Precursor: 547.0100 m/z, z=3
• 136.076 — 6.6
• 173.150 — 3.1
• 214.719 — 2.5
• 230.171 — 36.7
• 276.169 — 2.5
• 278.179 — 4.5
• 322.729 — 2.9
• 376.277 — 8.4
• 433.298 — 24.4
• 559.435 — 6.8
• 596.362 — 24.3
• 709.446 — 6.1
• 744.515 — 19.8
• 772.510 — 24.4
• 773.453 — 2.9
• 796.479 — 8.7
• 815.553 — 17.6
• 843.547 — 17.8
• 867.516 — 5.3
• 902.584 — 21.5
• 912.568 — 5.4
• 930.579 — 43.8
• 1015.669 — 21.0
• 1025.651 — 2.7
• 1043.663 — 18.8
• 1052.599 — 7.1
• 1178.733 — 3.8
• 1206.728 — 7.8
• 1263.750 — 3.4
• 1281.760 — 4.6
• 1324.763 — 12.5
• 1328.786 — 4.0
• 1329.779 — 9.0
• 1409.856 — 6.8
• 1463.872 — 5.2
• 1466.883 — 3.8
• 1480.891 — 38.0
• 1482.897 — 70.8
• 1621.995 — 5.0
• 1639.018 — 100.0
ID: [TMT6plex]-K[TMT6plex]GQASLYGK[TMT6plex]
Chance of being right: 0.99
Precursor error: +0.5 ppm
Share of listed intensity explained: 72%
Backbone bonds with an ion: 8 of 8
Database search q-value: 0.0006
Protein match: SWI/SNF complex subunit SMARCC1 (SMARCC1, Q92922)
Organism: Homo sapiens
Stretches of unproven order: none
Matched peaks:
136.076: imm(Y)
230.171: intact tag
322.729: b2++
376.277: y1
433.298: y2
559.435: a1
596.362: y3
709.446: y4
744.515: a3
772.510: b3
796.479: y5
815.553: a4
843.547: b4
867.516: y6
902.584: a5
912.568: b5-H2O
930.579: b5
1015.669: a6
1025.651: b6-H2O
1043.663: b6
1052.599: y8
1178.733: a7
1206.728: b7
1263.750: b8
1639.018: parent

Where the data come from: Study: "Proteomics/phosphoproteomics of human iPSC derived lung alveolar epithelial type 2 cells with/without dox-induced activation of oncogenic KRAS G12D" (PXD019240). The sample is from Homo sapiens. Sample details: strain: iPSC line with NKX2-1 GFP and SFTPC tdTomato reporters; material: iPSC-derived alveolar epithelial type 2 cells; genotype: doxycycline-inducible KRAS G12D in AAVS1; extract: whole proteome; tmt mix: doxycycline vs vehicle. The peptides come from proteins digested with trypsin. Instrument of acquisition: Q Exactive HF-X. Charge deconvolution was applied to those fragments whose charge was readable.